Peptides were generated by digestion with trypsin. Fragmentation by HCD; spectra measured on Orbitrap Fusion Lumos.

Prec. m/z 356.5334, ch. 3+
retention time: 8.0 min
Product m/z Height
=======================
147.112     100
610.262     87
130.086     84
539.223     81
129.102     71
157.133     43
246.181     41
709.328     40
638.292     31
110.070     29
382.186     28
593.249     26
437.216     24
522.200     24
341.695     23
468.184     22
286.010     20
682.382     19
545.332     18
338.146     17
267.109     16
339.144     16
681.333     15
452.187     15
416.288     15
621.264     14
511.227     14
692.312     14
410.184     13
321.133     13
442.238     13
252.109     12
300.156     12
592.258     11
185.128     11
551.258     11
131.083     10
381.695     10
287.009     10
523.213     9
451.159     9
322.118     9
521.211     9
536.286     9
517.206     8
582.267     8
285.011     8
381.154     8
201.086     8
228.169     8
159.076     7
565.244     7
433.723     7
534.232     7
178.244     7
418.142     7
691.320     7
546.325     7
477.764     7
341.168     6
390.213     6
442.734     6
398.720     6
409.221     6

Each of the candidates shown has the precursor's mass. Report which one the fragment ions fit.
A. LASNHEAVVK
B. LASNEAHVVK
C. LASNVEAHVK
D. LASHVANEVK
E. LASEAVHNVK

A, namely LASNHEAVVK.

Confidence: firm
Explained peaks: 147.112 = y1, 246.181 = y2, 416.288 = y4, 545.332 = y5, 682.382 = y6, 341.695 = y6 2+, 398.720 = y7 2+, 442.238 = y8 2+, 185.128 = b2, 129.102 = y1-H2O, 130.086 = y1-NH3, 228.169 = y2-H2O, 390.213 = y7-NH3 2+, 433.723 = y8-NH3 2+, 157.133 = a2, 300.156 = int. EAV, 321.133 = int. SNH-H2O, 338.146 = int. HEA, 339.144 = int. SNH, 381.154 = int. NHE, 437.216 = int. HEAV, 452.187 = int. NHEA, 468.184 = int. SNHE, 110.070 = H immonium